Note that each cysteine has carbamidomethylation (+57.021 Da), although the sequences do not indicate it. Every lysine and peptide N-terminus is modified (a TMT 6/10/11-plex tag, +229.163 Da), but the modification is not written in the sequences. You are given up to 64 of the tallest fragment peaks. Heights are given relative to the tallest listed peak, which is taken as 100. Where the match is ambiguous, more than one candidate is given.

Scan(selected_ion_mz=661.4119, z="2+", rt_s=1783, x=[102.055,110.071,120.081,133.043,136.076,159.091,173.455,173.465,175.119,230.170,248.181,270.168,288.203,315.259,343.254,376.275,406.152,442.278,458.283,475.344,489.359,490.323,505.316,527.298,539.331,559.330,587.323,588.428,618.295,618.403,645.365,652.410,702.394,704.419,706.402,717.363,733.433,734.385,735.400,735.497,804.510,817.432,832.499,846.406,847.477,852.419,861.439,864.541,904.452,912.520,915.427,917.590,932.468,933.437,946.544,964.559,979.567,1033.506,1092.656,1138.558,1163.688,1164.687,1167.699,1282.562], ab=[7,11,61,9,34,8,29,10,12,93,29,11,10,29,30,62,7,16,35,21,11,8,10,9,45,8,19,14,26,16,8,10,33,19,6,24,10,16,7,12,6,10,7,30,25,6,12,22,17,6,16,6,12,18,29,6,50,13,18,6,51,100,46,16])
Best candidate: LDEFLVK
Posterior probability: 0.60
Also possible: IDEFIVK (0.40)
Observed mass: 1320.809 Da
Interpreted peaks (top candidate): 102.06 (imm. E); 120.08 (imm. F); 230.17 (intact tag); 315.26 (a(1)); 343.25 (b(1)); 376.28 (y(1)); 458.28 (b(2)); 475.34 (y(2)); 559.33 (a(3)); 587.32 (b(3)); 588.43 (y(3)); 652.41 (precursor-H2O 2+); 706.40 (a(4)); 734.39 (b(4)); 735.50 (y(4)); 847.48 (b(5)); 864.54 (y(5)); 946.54 (b(6)); 979.57 (y(6))

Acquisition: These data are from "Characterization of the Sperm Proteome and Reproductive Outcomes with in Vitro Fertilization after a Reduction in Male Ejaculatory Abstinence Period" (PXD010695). The origin of the sample is Homo sapiens. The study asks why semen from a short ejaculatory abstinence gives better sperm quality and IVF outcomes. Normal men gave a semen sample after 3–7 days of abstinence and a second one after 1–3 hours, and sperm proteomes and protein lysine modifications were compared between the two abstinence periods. The sample: material: sperm from semen; clinical group: normal. Digestion protease: trypsin. The measurements used Orbitrap Fusion as the mass spectrometer and HCD for fragmentation.